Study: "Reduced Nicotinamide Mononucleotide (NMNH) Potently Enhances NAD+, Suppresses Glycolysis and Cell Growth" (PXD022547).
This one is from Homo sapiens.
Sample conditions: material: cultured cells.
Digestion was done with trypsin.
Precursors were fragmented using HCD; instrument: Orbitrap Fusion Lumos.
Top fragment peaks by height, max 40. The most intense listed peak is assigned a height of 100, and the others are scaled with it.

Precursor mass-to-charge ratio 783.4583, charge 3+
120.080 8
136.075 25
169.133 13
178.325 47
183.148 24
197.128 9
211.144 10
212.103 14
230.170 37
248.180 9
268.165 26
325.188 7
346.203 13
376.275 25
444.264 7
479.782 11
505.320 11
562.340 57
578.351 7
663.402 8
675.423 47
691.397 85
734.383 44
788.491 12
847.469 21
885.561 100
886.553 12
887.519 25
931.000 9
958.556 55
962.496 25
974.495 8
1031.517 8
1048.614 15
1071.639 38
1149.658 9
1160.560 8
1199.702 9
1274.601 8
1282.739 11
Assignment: [Acetyl]-AGYK[TMT6plex]PVAIQTYPILGEK[TMT6plex]
Probability: 99%
Mods: acetylation on the N-terminus, a TMT 6/10/11-plex tag on K4 and a TMT 6/10/11-plex tag on K17
Theoretical neutral mass: 2347.3557 Da
Error: -1.1 ppm
Explained intensity: 73%
Cleavages seen: 11 of 16
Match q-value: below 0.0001
Protein: U3 small nucleolar RNA-associated protein 15 homolog (UTP15, Q8TED0)
Protein's organism: Homo sapiens
Precursor neutral mass: 2347.353 Da
Fragment annotation: immonium Y (136.075), int(PV-CO) (169.133), int(PI-CO) (183.148), int(PV) (197.128), int(PI) (211.144), whole tag (230.170), int(PVA) (268.165), b4^2 (346.203), y1 (376.275), b6^2 (444.264), b7^2 (479.782), y2 (505.320), y3 (562.340), int(GYK[TMT6plex]) (578.351), a4 (663.402), y4 (675.423), b4 (691.397), y6 (885.561), b6 (887.519), b7 (958.556), y7 (1048.614), b8 (1071.639), b9 (1199.702), b10-H2O (1282.739)